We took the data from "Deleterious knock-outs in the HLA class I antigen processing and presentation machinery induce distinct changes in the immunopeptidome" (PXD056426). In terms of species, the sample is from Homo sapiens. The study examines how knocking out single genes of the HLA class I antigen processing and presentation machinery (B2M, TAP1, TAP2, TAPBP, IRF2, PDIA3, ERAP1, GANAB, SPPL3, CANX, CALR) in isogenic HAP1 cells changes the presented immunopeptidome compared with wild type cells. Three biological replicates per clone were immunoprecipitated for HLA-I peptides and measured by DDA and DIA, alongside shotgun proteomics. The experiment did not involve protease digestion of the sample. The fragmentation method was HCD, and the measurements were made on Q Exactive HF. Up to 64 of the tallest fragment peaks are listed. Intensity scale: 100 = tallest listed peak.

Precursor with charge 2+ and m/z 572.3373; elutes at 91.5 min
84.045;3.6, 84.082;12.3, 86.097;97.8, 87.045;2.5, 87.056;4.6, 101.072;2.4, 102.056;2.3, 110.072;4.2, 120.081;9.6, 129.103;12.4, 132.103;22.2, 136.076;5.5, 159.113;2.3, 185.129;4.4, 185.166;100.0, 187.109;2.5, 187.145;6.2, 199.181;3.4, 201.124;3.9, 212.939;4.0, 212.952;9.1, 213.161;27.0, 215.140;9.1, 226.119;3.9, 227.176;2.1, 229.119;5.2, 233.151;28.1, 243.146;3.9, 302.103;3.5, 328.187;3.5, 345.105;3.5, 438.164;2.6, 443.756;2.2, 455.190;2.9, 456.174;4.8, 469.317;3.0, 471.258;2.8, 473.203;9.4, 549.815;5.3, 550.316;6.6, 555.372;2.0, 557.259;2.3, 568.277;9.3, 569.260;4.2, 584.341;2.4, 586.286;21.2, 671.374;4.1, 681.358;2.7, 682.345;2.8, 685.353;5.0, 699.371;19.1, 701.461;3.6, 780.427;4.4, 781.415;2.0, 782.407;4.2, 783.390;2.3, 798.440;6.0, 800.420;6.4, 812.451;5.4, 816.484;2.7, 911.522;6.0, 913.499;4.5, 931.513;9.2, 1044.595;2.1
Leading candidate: VLDDNKLLTL
Conf.: 99%
Modified residues: none | Calculated mass: 1142.6547 Da | Mass error: +4.7 ppm | Residues whose order the peaks leave open: none
Explained peaks:
84.045;3.6 n/a, 84.082;12.3 immonium K-NH3, 86.097;97.8 immonium L/I, 87.045;2.5 n/a, 87.056;4.6 immonium N, 101.072;2.4 n/a, 102.056;2.3 n/a, 110.072;4.2 n/a, 120.081;9.6 n/a, 129.103;12.4 n/a, 132.103;22.2 y1+, 136.076;5.5 n/a, 159.113;2.3 n/a, 185.129;4.4 n/a, 185.166;100.0 a2+, 187.109;2.5 n/a, 187.145;6.2 n/a, 199.181;3.4 LL-CO internal, 201.124;3.9 LD-CO internal, 212.939;4.0 n/a, 212.952;9.1 n/a, 213.161;27.0 b2+, 215.140;9.1 y2-H2O+, 226.119;3.9 n/a, 227.176;2.1 LL internal, 229.119;5.2 LD internal, 233.151;28.1 y2+, 243.146;3.9 NK internal, 302.103;3.5 n/a, 328.187;3.5 b3+, 345.105;3.5 DDN internal, 438.164;2.6 n/a, 443.756;2.2 n/a, 455.190;2.9 n/a, 456.174;4.8 n/a, 469.317;3.0 NKLL internal, 471.258;2.8 DNKL internal, 473.203;9.4 DDNK internal, 549.815;5.3 n/a, 550.316;6.6 n/a, 555.372;2.0 n/a, 557.259;2.3 b5+, 568.277;9.3 n/a, 569.260;4.2 n/a, 584.341;2.4 n/a, 586.286;21.2 n/a, 671.374;4.1 n/a, 681.358;2.7 n/a, 682.345;2.8 n/a, 685.353;5.0 b6+, 699.371;19.1 n/a, 701.461;3.6 y6+, 780.427;4.4 b7-H2O+, 781.415;2.0 b7-NH3+, 782.407;4.2 n/a, 783.390;2.3 n/a, 798.440;6.0 b7+, 800.420;6.4 n/a, 812.451;5.4 n/a, 816.484;2.7 y7+, 911.522;6.0 b8+, 913.499;4.5 y8-H2O+, 931.513;9.2 y8+, 1044.595;2.1 y9+